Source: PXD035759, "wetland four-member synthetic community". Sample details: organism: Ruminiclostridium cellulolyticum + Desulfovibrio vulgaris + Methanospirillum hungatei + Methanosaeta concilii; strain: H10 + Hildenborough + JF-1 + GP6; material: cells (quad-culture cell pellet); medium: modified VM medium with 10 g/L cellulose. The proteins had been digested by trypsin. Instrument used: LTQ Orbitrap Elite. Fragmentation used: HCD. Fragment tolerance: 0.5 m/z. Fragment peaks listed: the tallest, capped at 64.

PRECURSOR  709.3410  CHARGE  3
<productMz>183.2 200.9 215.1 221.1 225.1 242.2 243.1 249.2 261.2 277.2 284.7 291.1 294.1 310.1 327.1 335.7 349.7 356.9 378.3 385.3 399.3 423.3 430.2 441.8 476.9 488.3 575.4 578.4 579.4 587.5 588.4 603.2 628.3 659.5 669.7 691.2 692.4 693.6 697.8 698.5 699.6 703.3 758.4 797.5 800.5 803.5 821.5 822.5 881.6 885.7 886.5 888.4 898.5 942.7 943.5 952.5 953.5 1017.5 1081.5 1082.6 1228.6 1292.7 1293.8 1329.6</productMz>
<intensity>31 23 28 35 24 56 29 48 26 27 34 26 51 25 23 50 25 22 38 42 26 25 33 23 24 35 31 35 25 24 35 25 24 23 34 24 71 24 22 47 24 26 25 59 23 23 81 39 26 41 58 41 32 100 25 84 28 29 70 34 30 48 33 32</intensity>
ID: MNKNPIVTFEMENGNIM(+15.99)K
Chance of being right: 99%
Mods: oxidation on M17 | Precursor mass error: +0.3 ppm | Bonds covered: 11 of 17 | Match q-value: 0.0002 | Protein match: Peptidyl-prolyl cis-trans isomerase (Ccel_1402, B8I1F8) | Location: 1-18 | Precursor neutral mass: 2125.001 Da
Fragment matches: 294.1 y(2), 261.2 y(4)++, 578.4 y(5), 692.4 y(6), 821.5 y(7), 952.5 y(8), 476.9 y(8)++, 1081.5 y(9), 1228.6 y(10), 1329.6 y(11), 488.3 b(4), 698.5 b(6), 349.7 b(6)++, 797.5 b(7), 399.3 b(7)++, 898.5 b(8), 803.5 b(14)++, 277.2 y(2)-NH3, 881.6 b(8)-NH3, 693.6 y(6) iso1, 699.6 b(6) iso1, 822.5 y(7) iso1, 953.5 y(8) iso1, 1082.6 y(9) iso1